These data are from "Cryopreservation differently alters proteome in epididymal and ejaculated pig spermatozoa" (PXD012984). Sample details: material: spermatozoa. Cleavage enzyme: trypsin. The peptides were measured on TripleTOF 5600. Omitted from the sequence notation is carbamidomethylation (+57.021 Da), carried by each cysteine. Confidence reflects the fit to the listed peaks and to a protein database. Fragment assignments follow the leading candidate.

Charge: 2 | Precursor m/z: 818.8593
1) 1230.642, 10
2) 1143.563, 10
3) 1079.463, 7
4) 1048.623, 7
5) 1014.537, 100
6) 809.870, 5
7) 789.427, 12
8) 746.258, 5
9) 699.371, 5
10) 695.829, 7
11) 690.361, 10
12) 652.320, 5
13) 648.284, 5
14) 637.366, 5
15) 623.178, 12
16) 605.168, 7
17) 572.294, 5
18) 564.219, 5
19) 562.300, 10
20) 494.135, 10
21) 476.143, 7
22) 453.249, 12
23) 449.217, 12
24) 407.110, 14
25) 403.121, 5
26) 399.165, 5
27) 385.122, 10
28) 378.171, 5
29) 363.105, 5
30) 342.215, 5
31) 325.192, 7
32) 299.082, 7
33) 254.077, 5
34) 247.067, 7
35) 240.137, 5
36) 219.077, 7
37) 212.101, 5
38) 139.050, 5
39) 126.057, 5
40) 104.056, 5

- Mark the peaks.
  y4 (449.217); y5 +L (562.300); y6 +Q (690.361); y7 +V (789.427); y9 +PQ (1014.537); y10^2 +E (572.294); y12^2 +CS (695.829); b4 (494.135); b5 +E (623.178); b5-H2O (605.168); a2 (219.077); internal PQVQLA (637.366)

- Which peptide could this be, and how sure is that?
  * MDCSEPQVQLACAK: firm, 99%

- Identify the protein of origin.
  Leucine-rich repeat-containing protein 37A (A0A480VF63), residues 1931 to 1944 (other genes whose proteins hold it: 23).

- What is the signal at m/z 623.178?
  For m/z 623.178, the assignment is b5: the first 5 residues (MDCSE), charge 1+.

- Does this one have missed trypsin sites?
  Zero.

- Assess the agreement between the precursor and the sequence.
  The theoretical m/z is 818.8600, which gives an error of -0.9 ppm.